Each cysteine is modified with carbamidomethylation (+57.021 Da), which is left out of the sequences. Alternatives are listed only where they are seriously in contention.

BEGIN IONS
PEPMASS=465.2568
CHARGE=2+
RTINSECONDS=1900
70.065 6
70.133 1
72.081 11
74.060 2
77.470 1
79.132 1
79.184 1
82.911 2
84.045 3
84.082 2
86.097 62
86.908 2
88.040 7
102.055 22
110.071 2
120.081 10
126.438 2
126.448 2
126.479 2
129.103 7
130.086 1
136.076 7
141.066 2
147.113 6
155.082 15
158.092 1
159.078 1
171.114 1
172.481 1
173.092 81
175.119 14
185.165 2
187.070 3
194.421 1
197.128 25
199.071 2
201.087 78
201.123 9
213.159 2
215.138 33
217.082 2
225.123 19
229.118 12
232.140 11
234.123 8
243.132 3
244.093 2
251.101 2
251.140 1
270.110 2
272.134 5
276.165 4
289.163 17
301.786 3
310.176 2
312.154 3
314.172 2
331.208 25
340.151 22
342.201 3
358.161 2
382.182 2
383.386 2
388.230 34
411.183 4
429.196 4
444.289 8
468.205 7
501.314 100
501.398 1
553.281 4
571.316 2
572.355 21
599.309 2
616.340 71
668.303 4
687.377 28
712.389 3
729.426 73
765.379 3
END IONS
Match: AELDLVNR
Estimated probability: 0.99
Modified residues: none
Explained intensity: 73%
Backbone bonds with an ion: 6 of 7
Order not fixed by the main ion series: A1-E2
Peak annotations:
immonium V: 72.08
immonium E-H2O: 84.05
immonium L/I: 86.10
immonium D: 88.04
immonium E: 102.06
y1-NH3: 158.09
a2: 173.09
y1: 175.12
int(LV-CO): 185.17
b2: 201.09
int(LD-CO): 201.12
int(LV): 213.16
int(EL-CO): 215.14
int(EL-H2O): 225.12
int(LD): 229.12
int(EL): 243.13
y2-NH3: 272.13
y2: 289.16
b3: 314.17
int(ELD-H2O): 340.15
int(LDL): 342.20
int(ELD): 358.16
y3: 388.23
b4-H2O: 411.18
b4: 429.20
y4: 501.31
y5-NH3: 599.31
y5: 616.34
y6: 729.43

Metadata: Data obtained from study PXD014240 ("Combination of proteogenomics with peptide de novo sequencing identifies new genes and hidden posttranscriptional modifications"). The sample derives from Sordaria macrospora. Conditions of this sample: strain: R19027 (wild type); genotype: wild type; genome: PRJNA391581; material: mycelium; time: 7 days; medium: BMM liquid medium; method: trypsin digestion, pH 8. The protease used was trypsin.